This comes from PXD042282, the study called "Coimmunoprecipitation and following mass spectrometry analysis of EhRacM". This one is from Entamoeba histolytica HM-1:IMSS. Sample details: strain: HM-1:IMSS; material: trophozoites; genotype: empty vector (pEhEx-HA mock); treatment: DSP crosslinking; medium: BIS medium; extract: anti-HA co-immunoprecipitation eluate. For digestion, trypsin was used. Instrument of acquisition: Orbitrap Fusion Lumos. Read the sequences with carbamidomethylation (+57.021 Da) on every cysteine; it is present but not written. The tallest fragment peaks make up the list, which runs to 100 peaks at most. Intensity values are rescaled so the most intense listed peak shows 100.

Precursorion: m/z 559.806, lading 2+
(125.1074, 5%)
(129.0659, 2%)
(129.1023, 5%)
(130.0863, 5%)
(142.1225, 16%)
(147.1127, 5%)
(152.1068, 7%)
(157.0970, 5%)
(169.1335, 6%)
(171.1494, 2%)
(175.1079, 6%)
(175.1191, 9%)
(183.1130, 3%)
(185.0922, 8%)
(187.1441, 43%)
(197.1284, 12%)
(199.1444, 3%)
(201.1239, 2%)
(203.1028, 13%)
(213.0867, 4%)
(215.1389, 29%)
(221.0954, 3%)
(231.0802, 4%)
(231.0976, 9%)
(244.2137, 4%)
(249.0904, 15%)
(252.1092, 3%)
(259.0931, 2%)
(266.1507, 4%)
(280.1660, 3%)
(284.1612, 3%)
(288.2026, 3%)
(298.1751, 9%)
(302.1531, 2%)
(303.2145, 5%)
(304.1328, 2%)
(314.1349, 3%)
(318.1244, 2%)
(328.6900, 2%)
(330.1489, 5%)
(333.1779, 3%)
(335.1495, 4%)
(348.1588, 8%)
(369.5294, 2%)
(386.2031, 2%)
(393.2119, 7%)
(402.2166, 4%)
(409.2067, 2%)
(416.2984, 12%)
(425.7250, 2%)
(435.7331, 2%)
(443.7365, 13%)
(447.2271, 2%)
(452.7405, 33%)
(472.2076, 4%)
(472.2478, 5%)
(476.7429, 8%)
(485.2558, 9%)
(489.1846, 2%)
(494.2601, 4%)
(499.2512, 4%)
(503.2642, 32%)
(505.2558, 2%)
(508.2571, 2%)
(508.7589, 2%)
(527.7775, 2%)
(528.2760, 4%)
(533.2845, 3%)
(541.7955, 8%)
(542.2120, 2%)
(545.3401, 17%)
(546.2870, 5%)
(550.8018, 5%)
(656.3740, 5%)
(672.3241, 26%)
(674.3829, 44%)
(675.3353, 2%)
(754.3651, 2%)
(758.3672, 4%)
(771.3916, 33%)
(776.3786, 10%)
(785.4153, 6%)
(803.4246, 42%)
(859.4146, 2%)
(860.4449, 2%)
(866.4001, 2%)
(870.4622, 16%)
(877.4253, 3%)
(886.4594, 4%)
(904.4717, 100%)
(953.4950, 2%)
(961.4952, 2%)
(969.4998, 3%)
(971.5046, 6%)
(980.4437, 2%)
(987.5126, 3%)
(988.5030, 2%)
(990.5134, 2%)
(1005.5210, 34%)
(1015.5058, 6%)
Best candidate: LTTEEEIRK
Reliability: confident, 99%
Competing matches: n/a
Chemical formula: C47H83N13O18
Theoretical neutral mass: 1117.5979 Da
Share of listed intensity explained: 62%
Bonds covered: 8 of 8
Protein: Acetyl-CoA synthetase, putative (EHI_178960, C4LUV9)
Protein's organism: Entamoeba histolytica
Annotation: 129.1023 is y1-18, 130.0863 is y1-17, 147.1127 is y1, 175.1079 is int TT-28, 185.0922 is int TT-18, 187.1441 is a2, 197.1284 is b2-18, 203.1028 is int TT, 213.0867 is int TE-18, 215.1389 is b2, 231.0976 is int TE, 259.0931 is int EE, 298.1751 is b3-18, 303.2145 is y2, 328.6900 is y5-18^2+, 393.2119 is y6-18^2+, 402.2166 is y6^2+, 416.2984 is y3, 443.7365 is y7-18^2+, 452.7405 is y7^2+, 489.1846 is int TEEE, 494.2601 is y8-18^2+, 503.2642 is y8^2+, 528.2760 is int EEIR, 545.3401 is y4, 550.8018 is precursor-18^2+, 656.3740 is y5-18, 674.3829 is y5, 785.4153 is y6-18, 803.4246 is y6, 886.4594 is y7-18, 904.4717 is y7, 987.5126 is y8-18, 988.5030 is y8-17, 1005.5210 is y8
Likely co-fragmented peptide: M[Oxidation]TVVLSHCR/2 at m/z 559.78, with 175.1191 is y1, 249.0904 is b2, 335.1495 is y2, 348.1588 is b3, 447.2271 is b4, 472.2076 is y3, 672.3241 is y5, 771.3916 is y6, 870.4622 is y7, 971.5046 is y8